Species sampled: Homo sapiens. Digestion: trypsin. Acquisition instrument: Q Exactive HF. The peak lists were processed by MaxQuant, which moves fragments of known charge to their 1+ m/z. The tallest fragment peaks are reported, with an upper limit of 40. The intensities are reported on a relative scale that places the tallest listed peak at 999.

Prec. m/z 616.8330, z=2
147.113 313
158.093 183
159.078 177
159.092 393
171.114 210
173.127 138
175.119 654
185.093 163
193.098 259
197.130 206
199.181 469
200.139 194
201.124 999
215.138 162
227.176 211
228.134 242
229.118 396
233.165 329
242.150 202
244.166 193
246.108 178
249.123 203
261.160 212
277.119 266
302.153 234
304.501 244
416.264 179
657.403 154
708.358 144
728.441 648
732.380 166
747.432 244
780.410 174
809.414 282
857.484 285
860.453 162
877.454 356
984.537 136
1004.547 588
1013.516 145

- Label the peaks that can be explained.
  175.119 [y1]; 416.264 [y4]; 657.403 [y6]; 728.441 [y7]; 857.484 [y8]; 1004.547 [y9]; 229.118 [b2]; 158.093 [y1-NH3]; 201.124 [a2]; 242.150 [int. IAG]

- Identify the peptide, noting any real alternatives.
  1) DIFEAQIAGLR (0.99)

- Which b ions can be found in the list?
  b2.

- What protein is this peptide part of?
  Keratin, type II cytoskeletal 7 (KRT7, P08729), residues 139 to 149.